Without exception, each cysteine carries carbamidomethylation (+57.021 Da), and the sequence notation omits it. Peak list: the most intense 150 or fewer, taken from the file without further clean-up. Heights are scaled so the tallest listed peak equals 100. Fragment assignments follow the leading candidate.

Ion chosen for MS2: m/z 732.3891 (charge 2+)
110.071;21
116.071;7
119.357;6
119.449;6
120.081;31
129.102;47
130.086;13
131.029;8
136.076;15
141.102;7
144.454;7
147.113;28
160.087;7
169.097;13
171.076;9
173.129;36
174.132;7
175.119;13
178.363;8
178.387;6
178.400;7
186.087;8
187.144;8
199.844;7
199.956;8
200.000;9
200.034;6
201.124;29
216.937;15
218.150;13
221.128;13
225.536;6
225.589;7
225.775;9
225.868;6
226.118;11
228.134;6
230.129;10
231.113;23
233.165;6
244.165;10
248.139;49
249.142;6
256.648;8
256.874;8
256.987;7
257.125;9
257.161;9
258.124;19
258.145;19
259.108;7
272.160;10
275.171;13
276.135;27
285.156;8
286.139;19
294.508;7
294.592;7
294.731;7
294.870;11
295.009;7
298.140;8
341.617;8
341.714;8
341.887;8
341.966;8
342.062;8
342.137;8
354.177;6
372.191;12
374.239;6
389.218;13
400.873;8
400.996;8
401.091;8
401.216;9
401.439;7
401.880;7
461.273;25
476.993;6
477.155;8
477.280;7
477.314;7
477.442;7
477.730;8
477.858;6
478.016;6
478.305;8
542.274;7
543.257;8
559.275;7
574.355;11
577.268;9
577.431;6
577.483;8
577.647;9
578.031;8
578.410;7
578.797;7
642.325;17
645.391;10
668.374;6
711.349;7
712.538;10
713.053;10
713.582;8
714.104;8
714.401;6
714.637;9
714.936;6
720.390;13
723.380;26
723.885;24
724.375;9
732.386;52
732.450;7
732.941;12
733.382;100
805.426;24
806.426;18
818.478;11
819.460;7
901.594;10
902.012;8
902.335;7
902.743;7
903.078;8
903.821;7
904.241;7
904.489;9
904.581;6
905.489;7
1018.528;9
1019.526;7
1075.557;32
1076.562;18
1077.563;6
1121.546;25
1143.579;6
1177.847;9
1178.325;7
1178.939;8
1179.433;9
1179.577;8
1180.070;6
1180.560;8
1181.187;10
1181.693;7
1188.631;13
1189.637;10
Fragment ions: 147.113 y1+ +K, 275.171 y2+ +Q, 374.239 y3+ +V, 461.273 y4+ +S, 574.355 y5+ +L, 645.391 y6+ +A, 805.426 y7+ +C, 904.489 y8+ +V, 1018.528 y9+ +N, 1075.557 y10+ +G, 1188.631 y11+ +I, 276.135 b2+ +QF, 389.218 b3+ +I, 129.102 y1-H2O+, 130.086 y1-NH3+, 257.161 y2-H2O+, 258.145 y2-NH3+, 258.124 b2-H2O+, 259.108 b2-NH3+, 372.191 b3-NH3+, 542.274 b5-H2O+, 543.257 b5-NH3+, 642.325 b6-NH3+, 248.139 a2+, 723.380 prec-H2O++, 732.386 prec++, 272.160 int ALS, 285.156 int IGN, 120.081 imm F, 249.142 a2+ isotope, 723.885 prec-H2O++ isotope, 806.426 y7+ isotope, 905.489 y8+ isotope, 1019.526 y9+ isotope, 1076.562 y10+ isotope, 1077.563 y10+ 2nd isotope, 1189.637 y11+ isotope
ID: QFIGNVCALSVQK
P(correct): 99%
Modifications: only the fixed ones
Chemical formula: C64H106N18O19S
Intensity explained: 37%
Backbone bonds with an ion: 11 of 12
Precursor neutral mass: 1462.764 Da

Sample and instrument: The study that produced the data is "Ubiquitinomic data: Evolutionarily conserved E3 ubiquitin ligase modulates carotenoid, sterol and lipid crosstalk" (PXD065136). Origin (species): Phaffia rhodozyma. The sample: strain: CBS 6938; material: cells; time: 12 h culture; extract: K-ε-GG ubiquitin remnant peptide enrichment. The proteins were cleaved with trypsin. Instrument = Q Exactive HF-X; fragmentation = HCD.